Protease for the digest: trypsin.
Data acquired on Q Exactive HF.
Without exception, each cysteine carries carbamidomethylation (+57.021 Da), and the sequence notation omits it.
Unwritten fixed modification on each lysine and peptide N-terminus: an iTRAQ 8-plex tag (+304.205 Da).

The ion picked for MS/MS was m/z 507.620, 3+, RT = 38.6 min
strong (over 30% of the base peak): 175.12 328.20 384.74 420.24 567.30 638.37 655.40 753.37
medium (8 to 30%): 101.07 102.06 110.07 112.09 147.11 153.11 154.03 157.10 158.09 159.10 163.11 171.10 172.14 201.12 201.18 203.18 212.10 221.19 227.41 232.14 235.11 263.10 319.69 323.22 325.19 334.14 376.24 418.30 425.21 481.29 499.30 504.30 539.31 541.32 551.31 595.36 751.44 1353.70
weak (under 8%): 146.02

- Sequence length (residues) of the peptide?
  The peptide is 10 residues long.

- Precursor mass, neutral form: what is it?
  The expression (m/z − 1.00728) × 3 evaluates to 1519.838 Da.

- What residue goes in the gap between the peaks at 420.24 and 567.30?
  That is a gap of 147.06, so it matches phenylalanine (F) (residue mass 147.07).

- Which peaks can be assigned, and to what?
  112.09 = immonium R-NH3, 158.09 = y1-NH3, 175.12 = y1, 319.69 = y5-NH3²⁺, 325.19 = internal IPN, 328.20 = y5²⁺, 384.74 = y6²⁺, 420.24 = b1, 481.29 = internal PNLR, 539.31 = a2, 541.32 = y4-NH3, 551.31 = y9²⁺, 567.30 = b2, 638.37 = y5-NH3, 655.40 = y5, 751.44 = y6-NH3, 753.37 = b4

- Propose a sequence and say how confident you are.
  DFADIPNLRR
Confidence: 98%